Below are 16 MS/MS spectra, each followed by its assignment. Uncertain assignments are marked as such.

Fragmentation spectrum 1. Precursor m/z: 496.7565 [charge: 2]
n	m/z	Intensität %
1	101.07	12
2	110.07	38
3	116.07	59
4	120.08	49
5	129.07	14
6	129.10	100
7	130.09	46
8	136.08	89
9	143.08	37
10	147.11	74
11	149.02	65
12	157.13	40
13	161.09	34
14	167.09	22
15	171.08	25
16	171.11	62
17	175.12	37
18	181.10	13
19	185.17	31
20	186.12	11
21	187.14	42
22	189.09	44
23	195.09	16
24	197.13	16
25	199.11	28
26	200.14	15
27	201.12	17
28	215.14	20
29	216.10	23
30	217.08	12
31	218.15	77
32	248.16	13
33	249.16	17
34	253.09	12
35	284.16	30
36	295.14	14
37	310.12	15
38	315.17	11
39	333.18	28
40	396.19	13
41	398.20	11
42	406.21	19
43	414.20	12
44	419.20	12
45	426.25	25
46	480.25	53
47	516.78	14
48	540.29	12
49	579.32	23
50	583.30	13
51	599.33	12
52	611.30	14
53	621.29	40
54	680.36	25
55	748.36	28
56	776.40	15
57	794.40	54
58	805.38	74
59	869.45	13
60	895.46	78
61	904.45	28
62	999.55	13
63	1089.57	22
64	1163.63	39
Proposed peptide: unknown
Measured neutral mass: 991.498 Da

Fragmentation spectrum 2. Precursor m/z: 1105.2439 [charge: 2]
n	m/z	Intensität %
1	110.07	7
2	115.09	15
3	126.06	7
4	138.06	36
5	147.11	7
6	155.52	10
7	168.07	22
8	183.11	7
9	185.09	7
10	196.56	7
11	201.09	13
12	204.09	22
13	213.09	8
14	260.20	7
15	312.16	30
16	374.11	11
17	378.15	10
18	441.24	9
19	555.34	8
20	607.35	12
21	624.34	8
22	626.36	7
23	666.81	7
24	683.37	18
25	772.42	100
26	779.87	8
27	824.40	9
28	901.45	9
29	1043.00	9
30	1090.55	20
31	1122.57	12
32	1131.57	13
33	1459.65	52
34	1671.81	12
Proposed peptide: unknown
Measured neutral mass: 2208.473 Da

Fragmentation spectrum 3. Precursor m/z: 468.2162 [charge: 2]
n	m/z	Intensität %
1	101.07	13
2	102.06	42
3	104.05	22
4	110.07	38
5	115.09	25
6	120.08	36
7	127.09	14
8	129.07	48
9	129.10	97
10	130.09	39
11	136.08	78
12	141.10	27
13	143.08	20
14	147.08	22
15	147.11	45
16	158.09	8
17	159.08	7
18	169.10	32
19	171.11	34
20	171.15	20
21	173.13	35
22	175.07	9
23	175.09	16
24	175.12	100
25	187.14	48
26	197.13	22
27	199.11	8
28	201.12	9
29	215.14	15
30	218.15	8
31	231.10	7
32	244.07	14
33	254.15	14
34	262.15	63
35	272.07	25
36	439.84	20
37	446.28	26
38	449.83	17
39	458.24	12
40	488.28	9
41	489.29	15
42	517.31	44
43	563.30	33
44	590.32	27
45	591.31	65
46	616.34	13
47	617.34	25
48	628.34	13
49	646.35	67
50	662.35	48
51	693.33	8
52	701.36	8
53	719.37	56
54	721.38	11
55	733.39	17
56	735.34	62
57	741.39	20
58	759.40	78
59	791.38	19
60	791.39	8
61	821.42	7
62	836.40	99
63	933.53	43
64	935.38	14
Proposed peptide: EC(+57.02)EASALR
Certainty: probable
Close rivals: nothing close
Elemental formula: C36H62N12O15S
Theoretical neutral mass: 934.4178 Da
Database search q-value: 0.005
Source protein: Uncharacterized protein (Tb11.02.0980, Q386G2)
Measured neutral mass: 934.418 Da
Order not fixed by the main ion series: E1-C2, S5-L7
Explained peaks: 102.06 a(1)+, 158.09 y(1)-NH3+, 175.12 y(1)+, 272.07 b(2)-H2O+, 446.28 y(4)+, 517.31 y(5)+, 628.34 y(6)-H2O+, 646.35 y(6)+

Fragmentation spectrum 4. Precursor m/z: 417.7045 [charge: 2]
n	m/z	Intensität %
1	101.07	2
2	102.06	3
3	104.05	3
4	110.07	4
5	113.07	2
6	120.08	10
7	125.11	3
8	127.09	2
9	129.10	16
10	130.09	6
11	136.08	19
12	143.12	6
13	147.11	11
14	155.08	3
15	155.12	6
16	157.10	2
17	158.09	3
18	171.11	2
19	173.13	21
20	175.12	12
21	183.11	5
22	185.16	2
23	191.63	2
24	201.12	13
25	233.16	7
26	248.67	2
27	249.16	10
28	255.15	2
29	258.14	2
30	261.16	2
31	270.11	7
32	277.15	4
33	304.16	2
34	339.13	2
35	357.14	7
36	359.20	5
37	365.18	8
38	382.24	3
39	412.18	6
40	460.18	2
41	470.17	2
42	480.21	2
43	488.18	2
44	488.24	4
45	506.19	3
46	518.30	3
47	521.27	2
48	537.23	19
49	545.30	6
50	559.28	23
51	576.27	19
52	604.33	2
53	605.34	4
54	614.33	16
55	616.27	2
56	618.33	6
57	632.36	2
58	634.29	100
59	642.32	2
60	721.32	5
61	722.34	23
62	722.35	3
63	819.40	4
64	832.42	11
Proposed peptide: LSPGDSMK
Certainty: confident
Close rivals: nothing close
Elemental formula: C34H59N9O13S
Theoretical neutral mass: 833.3953 Da
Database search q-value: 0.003
Source protein: Clathrin heavy chain (Tb10.70.0830, Q38B01)
Measured neutral mass: 833.394 Da
Order not fixed by the main ion series: S6-M7
Explained peaks: 104.05 immonium M, 129.10 y(1)-H2O+, 130.09 y(1)-NH3+, 147.11 y(1)+, 173.13 a(2)+, 183.11 b(2)-H2O+, 201.12 b(2)+, 270.11 internal PGD, 357.14 internal SPGD, 365.18 y(3)+, 480.21 y(4)+, 488.18 internal PGDSM, 537.23 y(5)+, 616.27 y(6)-H2O+, 634.29 y(6)+, 721.32 y(7)+

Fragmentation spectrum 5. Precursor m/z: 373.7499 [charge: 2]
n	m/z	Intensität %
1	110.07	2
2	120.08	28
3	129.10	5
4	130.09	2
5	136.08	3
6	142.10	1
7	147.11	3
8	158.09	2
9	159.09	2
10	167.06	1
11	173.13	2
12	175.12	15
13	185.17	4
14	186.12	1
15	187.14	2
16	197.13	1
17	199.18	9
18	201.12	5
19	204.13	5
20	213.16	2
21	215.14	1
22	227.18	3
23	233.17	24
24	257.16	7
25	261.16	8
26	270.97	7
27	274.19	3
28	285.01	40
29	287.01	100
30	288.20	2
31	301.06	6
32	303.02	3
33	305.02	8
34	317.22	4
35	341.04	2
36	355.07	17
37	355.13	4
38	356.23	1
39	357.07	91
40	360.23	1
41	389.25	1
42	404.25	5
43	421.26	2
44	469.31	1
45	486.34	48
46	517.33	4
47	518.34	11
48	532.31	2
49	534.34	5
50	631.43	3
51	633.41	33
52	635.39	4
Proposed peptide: unidentified
Measured neutral mass: 745.485 Da

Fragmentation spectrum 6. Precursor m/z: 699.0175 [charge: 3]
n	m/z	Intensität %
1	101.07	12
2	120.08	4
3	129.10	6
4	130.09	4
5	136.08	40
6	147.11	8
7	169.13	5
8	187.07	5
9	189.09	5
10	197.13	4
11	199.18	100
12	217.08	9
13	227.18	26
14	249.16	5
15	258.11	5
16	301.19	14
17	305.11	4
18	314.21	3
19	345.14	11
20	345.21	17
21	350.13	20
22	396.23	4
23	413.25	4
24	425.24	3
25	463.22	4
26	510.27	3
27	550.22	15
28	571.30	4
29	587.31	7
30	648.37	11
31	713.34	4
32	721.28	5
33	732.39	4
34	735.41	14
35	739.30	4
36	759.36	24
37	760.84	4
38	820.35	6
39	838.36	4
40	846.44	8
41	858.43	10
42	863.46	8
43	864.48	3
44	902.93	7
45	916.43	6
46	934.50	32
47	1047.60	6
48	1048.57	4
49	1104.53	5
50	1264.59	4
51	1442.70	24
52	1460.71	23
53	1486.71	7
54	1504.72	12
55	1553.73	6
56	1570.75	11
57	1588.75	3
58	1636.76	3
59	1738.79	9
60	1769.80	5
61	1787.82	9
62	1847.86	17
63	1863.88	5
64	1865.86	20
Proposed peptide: not identified
Measured neutral mass: 2094.031 Da

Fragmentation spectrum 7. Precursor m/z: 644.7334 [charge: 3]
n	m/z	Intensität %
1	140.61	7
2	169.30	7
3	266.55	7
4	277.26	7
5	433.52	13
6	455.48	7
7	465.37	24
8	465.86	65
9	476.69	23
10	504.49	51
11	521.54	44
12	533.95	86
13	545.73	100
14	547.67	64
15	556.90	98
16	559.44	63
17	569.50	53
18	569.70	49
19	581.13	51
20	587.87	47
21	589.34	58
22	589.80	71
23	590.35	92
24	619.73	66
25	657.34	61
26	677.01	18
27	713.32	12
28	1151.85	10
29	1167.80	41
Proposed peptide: unassigned
Measured neutral mass: 1931.178 Da

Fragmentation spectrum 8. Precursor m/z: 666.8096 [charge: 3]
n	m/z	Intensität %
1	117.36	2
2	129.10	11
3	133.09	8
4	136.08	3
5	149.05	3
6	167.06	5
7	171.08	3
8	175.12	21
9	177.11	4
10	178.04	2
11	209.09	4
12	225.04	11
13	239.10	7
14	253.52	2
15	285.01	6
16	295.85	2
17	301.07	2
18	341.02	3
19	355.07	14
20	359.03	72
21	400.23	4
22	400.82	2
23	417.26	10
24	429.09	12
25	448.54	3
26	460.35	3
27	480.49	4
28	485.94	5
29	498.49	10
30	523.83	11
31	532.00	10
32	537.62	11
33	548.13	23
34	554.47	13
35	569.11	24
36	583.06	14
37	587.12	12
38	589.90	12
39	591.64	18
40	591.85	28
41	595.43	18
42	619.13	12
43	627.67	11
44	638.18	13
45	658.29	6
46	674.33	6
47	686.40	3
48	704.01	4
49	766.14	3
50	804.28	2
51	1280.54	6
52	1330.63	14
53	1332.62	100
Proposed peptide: no reliable match
Measured neutral mass: 1997.407 Da

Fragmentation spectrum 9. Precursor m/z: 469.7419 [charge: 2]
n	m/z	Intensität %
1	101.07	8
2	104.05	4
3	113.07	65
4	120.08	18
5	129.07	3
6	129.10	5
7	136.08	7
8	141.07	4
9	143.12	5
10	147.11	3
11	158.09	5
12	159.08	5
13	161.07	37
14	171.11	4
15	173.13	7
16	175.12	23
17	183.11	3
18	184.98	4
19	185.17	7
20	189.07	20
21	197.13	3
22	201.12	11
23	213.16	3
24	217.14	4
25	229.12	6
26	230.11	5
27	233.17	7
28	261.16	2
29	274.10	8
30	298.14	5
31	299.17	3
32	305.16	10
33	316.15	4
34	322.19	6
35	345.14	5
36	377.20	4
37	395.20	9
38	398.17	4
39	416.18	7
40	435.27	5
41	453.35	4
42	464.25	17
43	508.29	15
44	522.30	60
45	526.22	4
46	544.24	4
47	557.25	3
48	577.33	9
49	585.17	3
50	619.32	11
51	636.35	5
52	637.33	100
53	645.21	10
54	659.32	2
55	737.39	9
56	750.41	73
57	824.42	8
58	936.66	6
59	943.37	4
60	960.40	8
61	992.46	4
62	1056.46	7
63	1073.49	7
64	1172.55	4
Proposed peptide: GMIDSLFR
Certainty: confident
Close rivals: nothing close
Elemental formula: C41H67N11O12S
Theoretical neutral mass: 937.4691 Da
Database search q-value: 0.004
Source protein: SEP domain-containing protein (Tb07.22O10.210, Q57XP8)
Measured neutral mass: 937.469 Da
Order not fixed by the main ion series: G1-M2
Explained peaks: 104.05 immonium M, 120.08 immonium F, 158.09 y(1)-NH3+, 161.07 a(2)+, 173.13 internal SL-CO, 175.12 y(1)+, 183.11 internal SL-H2O, 189.07 b(2)+, 201.12 internal SL, 229.12 internal ID, 233.17 internal LF-CO, 261.16 internal LF, 298.14 internal IDS-H2O, 305.16 y(2)-NH3+, 316.15 internal IDS, 322.19 y(2)+, 435.27 y(3)+, 522.30 y(4)+, 619.32 y(5)-H2O+, 637.33 y(5)+, 750.41 y(6)+

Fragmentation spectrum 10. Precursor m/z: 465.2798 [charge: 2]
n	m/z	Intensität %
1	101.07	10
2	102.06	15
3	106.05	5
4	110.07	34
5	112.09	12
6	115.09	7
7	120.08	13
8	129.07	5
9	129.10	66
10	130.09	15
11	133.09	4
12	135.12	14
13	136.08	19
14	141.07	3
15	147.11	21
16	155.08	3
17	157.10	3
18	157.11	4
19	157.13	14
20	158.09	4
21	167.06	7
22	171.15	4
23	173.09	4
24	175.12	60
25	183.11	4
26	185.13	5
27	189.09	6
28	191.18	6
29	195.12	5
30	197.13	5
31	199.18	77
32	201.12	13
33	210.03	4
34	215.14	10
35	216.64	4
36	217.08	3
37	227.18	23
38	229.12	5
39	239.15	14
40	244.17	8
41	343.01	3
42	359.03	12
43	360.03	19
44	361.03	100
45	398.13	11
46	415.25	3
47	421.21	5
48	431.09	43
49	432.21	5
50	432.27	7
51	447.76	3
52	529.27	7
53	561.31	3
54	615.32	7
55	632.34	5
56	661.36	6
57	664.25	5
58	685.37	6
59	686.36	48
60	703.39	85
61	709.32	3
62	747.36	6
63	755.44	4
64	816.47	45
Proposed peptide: LIAAETRR
Certainty: probable
Close rivals: nothing close
Elemental formula: C39H72N14O12
Theoretical neutral mass: 928.5454 Da
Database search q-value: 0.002
Source protein: 40S ribosomal protein S4 (Tb11.02.1085, Q386F2)
Measured neutral mass: 928.545 Da
Order not fixed by the main ion series: T6-R7
Explained peaks: 102.06 immonium E, 112.09 immonium R-NH3, 157.11 y(1)-H2O+, 158.09 y(1)-NH3+, 175.12 y(1)+, 199.18 a(2)+, 227.18 b(2)+, 415.25 y(3)-NH3+, 432.27 y(3)+, 561.31 y(4)+, 615.32 y(5)-NH3+, 632.34 y(5)+, 685.37 y(6)-H2O+, 686.36 y(6)-NH3+, 703.39 y(6)+, 755.44 b(7)+, 816.47 y(7)+

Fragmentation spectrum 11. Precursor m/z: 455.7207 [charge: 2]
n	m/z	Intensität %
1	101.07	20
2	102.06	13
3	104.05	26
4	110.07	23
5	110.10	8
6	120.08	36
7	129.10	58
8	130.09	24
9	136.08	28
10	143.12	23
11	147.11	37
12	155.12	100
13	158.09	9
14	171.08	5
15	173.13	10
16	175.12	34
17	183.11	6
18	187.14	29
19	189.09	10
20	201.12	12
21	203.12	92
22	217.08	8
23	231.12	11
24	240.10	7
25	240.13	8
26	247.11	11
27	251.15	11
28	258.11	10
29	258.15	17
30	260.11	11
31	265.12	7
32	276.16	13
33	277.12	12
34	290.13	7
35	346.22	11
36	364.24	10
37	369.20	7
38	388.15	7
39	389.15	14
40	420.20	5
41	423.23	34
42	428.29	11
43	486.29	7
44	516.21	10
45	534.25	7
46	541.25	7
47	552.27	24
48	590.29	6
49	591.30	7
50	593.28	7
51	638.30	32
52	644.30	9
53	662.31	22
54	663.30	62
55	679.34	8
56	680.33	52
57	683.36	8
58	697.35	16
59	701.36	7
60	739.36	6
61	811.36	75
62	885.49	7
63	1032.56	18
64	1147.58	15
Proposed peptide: VMQEFEK
Certainty: confident
Close rivals: nothing close
Elemental formula: C40H63N9O13S
Theoretical neutral mass: 909.4266 Da
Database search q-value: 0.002
Source protein: Uncharacterized protein (Tb11.18.0015, Q386U8)
Measured neutral mass: 909.427 Da
Order not fixed by the main ion series: none
Explained peaks: 101.07 immonium Q, 102.06 immonium E, 104.05 immonium M, 120.08 immonium F, 129.10 y(1)-H2O+, 130.09 y(1)-NH3+, 147.11 y(1)+, 203.12 a(2)+, 231.12 b(2)+, 240.10 internal QE-H2O, 258.11 internal QE, 258.15 y(2)-H2O+, 260.11 internal MQ, 276.16 y(2)+, 277.12 internal EF, 389.15 internal MQE, 423.23 y(3)+, 534.25 y(4)-H2O+, 552.27 y(4)+, 662.31 y(5)-H2O+, 663.30 y(5)-NH3+, 680.33 y(5)+, 811.36 y(6)+

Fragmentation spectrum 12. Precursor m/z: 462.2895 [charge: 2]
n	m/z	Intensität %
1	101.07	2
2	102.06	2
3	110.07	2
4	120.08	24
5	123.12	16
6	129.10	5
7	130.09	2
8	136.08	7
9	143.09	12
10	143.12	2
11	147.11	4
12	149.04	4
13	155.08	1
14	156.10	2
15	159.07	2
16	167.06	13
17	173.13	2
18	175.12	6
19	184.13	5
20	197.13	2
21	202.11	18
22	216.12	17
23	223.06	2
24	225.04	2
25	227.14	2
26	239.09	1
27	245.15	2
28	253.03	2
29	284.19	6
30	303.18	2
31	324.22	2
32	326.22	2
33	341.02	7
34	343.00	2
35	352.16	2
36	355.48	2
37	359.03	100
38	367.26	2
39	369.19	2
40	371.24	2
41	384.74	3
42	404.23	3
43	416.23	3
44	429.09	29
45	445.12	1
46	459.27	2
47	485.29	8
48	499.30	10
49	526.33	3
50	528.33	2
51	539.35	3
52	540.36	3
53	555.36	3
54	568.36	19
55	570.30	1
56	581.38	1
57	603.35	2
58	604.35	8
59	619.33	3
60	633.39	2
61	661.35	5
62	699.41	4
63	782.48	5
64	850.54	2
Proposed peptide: not identified
Measured neutral mass: 922.564 Da

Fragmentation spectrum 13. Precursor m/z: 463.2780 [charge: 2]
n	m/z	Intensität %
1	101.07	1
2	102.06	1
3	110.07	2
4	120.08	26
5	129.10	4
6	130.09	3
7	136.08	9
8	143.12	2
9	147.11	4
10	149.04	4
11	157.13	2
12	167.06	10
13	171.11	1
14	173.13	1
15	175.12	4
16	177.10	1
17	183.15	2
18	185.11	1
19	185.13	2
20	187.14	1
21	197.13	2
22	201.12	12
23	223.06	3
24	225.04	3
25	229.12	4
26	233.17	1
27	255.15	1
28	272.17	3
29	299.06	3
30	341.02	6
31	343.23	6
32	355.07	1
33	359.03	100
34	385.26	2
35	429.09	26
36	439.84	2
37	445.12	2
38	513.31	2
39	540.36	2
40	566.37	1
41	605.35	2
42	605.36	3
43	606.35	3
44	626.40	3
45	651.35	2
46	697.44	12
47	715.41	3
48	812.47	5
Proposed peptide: DIALQLPR
Certainty: probable
Close rivals: nothing close
Elemental formula: C41H72N12O12
Theoretical neutral mass: 924.5393 Da
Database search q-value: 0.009
Source protein: Dynein heavy chain, putative (Tb11.01.0390, Q384K3)
Measured neutral mass: 924.541 Da
Order not fixed by the main ion series: D1-I2
Explained peaks: 101.07 immonium Q, 175.12 y(1)+, 201.12 a(2)+, 229.12 b(2)+, 255.15 y(2)-NH3+, 272.17 y(2)+, 385.26 y(3)+, 513.31 y(4)+, 626.40 y(5)+, 697.44 y(6)+

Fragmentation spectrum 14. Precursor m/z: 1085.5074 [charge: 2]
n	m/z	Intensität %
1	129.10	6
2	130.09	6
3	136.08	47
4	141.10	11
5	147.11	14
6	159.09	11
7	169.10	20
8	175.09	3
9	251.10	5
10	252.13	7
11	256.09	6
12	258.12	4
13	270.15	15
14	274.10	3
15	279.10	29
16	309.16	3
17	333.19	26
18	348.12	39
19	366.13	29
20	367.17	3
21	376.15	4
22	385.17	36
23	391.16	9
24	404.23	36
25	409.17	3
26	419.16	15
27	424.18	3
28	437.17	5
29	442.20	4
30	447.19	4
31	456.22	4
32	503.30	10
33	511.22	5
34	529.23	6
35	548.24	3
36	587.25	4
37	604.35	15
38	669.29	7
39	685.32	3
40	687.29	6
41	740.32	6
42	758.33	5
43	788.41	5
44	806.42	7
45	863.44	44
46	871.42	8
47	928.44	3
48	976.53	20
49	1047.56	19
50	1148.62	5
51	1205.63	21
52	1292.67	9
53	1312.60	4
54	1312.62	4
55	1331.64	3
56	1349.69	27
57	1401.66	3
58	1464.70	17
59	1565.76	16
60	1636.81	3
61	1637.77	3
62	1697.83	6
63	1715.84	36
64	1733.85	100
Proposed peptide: none found
Measured neutral mass: 2169.000 Da

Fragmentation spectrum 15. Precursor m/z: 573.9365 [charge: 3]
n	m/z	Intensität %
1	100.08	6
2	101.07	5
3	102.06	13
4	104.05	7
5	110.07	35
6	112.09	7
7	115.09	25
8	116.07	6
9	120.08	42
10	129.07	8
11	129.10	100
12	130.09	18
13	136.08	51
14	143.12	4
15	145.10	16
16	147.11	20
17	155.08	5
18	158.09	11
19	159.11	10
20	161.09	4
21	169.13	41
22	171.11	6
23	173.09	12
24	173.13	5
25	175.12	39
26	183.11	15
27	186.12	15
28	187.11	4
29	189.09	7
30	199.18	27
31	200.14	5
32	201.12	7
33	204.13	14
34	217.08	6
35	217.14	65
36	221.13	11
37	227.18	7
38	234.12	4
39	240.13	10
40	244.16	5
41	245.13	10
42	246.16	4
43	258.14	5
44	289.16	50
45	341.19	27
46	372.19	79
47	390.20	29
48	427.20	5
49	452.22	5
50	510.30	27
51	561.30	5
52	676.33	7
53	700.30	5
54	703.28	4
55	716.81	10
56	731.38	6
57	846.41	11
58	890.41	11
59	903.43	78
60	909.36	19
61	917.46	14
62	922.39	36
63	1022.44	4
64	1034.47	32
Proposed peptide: SVHQSQYDVDTVEGR
Certainty: possible
Close rivals: nothing close
Measured neutral mass: 1718.788 Da
Explained peaks: 101.07 immonium Q, 102.06 immonium E, 110.07 immonium H, 112.09 immonium R-NH3, 136.08 immonium Y, 158.09 y(1)-NH3+, 159.11 a(2)+, 175.12 y(1)+, 187.11 b(2)+, 452.22 b(4)+, 561.30 y(5)+, 676.33 y(6)+, 890.41 y(8)+

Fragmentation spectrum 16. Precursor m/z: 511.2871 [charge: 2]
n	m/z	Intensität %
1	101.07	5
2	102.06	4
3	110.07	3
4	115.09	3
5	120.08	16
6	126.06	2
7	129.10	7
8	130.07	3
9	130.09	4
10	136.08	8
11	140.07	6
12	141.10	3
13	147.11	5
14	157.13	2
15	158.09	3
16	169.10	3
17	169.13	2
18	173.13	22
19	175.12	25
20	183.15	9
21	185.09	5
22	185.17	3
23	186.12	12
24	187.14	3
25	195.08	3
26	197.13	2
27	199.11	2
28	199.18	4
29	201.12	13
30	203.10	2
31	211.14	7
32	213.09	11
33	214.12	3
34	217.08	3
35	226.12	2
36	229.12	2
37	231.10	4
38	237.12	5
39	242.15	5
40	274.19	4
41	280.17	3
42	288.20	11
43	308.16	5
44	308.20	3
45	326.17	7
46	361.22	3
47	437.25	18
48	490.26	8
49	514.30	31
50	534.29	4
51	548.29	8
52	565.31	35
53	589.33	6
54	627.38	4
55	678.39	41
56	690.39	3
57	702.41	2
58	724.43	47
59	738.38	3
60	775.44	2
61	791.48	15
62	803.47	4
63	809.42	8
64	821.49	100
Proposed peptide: ETILQYVR
Certainty: confident
Close rivals: nothing close
Elemental formula: C46H76N12O14
Theoretical neutral mass: 1020.5604 Da
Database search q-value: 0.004
Source protein: Uncharacterized protein (Tb09.244.2780, Q38CZ3)
Measured neutral mass: 1020.560 Da
Order not fixed by the main ion series: E1-T2
Explained peaks: 101.07 immonium Q, 102.06 a(1)+, 136.08 immonium Y, 158.09 y(1)-NH3+, 175.12 y(1)+, 203.10 a(2)+, 213.09 b(2)-H2O+, 231.10 b(2)+, 274.19 y(2)+, 326.17 b(3)-H2O+, 437.25 y(3)+, 548.29 y(4)-NH3+, 565.31 y(4)+, 678.39 y(5)+, 791.48 y(6)+

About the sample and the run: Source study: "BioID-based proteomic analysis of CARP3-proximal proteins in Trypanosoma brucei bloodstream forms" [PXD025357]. Species sampled: Trypanosoma brucei. Digest: trypsin. Instrument | Q Exactive. These are deconvoluted peaks, so an ion of higher charge, the precursor included, can appear at its 1+ m/z.